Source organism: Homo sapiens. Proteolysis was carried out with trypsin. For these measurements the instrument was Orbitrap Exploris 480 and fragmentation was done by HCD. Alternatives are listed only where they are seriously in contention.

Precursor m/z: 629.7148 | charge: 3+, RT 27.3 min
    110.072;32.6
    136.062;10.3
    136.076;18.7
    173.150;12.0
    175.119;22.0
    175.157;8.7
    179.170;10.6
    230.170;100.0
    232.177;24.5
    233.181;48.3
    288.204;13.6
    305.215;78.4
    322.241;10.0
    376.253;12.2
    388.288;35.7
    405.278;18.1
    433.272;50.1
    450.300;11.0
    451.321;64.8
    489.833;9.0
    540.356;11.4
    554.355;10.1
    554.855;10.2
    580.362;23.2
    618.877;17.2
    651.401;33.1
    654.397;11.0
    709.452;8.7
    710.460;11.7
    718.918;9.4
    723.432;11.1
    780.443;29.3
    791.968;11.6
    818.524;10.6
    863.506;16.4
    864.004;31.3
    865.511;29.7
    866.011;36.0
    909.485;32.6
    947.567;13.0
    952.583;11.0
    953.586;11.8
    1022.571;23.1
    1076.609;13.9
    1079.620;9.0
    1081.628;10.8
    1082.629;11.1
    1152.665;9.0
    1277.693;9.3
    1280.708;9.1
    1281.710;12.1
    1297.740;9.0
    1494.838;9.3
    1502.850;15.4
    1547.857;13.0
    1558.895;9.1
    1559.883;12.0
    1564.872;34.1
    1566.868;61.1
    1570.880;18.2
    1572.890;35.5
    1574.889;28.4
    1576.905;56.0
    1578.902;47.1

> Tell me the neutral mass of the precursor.
That works out to 1886.123 Da: (m/z − 1.00728) × 3.

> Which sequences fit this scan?
- [TMTpro]-QK[TMTpro]LEEAEK[TMTpro] [very strong]

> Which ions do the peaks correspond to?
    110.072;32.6 ?
    136.062;10.3 ?
    136.076;18.7 ?
    173.150;12.0 ?
    175.119;22.0 ?
    175.157;8.7 ?
    179.170;10.6 ?
    230.170;100.0 ?
    232.177;24.5 ?
    233.181;48.3 ?
    288.204;13.6 ?
    305.215;78.4 cleaved tag
    322.241;10.0 ?
    376.253;12.2 ?
    388.288;35.7 ?
    405.278;18.1 a1
    433.272;50.1 b1
    450.300;11.0 ?
    451.321;64.8 y1
    489.833;9.0 b3++
    540.356;11.4 ?
    554.355;10.1 b4++
    554.855;10.2 b4++ 13C
    580.362;23.2 y2
    618.877;17.2 b5++
    651.401;33.1 y3
    654.397;11.0 b6++
    709.452;8.7 ?
    710.460;11.7 ?
    718.918;9.4 b7++
    723.432;11.1 ?
    780.443;29.3 y4
    791.968;11.6 ?
    818.524;10.6 ?
    863.506;16.4 ?
    864.004;31.3 ?
    865.511;29.7 ?
    866.011;36.0 ?
    909.485;32.6 y5
    947.567;13.0 ?
    952.583;11.0 ?
    953.586;11.8 ?
    1022.571;23.1 y6
    1076.609;13.9 ?
    1079.620;9.0 ?
    1081.628;10.8 ?
    1082.629;11.1 ?
    1152.665;9.0 ?
    1277.693;9.3 ?
    1280.708;9.1 ?
    1281.710;12.1 ?
    1297.740;9.0 ?
    1494.838;9.3 ?
    1502.850;15.4 ?
    1547.857;13.0 ?
    1558.895;9.1 ?
    1559.883;12.0 ?
    1564.872;34.1 ?
    1566.868;61.1 ?
    1570.880;18.2 ?
    1572.890;35.5 ?
    1574.889;28.4 ?
    1576.905;56.0 ?
    1578.902;47.1 ?

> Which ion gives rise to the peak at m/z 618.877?
The peak at m/z 618.877 is the ion b5++, which here means the first 5 residues (QKLEE), charge 2+.